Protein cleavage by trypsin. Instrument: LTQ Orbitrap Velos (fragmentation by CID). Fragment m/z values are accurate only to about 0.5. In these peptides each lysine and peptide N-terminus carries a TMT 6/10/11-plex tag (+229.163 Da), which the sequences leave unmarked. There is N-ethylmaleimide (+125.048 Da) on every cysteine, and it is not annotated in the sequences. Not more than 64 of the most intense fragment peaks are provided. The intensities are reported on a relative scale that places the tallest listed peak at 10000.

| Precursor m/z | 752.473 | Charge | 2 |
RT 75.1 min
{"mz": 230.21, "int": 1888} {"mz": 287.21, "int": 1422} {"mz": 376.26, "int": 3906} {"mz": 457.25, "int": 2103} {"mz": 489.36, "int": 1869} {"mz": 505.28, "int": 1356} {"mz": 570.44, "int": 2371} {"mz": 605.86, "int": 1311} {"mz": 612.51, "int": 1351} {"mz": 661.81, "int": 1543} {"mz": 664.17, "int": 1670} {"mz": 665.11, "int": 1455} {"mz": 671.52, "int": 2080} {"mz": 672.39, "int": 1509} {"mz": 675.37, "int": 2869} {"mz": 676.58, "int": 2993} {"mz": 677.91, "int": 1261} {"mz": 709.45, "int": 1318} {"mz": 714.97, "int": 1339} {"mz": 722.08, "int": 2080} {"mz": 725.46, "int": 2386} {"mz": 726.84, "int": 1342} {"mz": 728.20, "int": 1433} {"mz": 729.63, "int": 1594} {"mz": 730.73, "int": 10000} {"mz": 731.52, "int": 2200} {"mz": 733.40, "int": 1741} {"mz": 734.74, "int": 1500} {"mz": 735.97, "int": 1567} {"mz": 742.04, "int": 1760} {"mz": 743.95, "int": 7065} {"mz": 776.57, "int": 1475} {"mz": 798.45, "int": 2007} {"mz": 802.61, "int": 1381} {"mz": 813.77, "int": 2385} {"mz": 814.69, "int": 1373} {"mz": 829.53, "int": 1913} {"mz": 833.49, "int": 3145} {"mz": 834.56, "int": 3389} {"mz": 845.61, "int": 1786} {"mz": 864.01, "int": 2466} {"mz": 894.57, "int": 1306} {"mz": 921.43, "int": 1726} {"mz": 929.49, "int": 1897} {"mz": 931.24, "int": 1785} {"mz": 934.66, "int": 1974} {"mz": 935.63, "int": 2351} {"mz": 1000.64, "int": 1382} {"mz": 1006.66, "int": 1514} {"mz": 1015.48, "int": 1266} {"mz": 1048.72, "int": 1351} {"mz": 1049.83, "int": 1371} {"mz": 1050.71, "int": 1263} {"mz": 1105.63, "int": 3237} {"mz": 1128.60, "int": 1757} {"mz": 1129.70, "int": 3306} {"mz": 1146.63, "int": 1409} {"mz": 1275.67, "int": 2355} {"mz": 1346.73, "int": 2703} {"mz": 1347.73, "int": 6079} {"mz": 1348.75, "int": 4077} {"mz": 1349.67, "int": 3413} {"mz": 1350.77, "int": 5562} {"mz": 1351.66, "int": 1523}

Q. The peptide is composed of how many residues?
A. Length: 10 residues.

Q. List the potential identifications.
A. GLGLTGTWLK 0.99

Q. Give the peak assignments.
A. [(287.21, "b1"), (376.26, "y1"), (457.25, "b3"), (489.36, "y2"), (570.44, "b4"), (671.52, "b5"), (675.37, "y3"), (776.57, "y4"), (829.53, "b7"), (833.49, "y5"), (934.66, "y6"), (1015.48, "b8"), (1128.60, "b9")]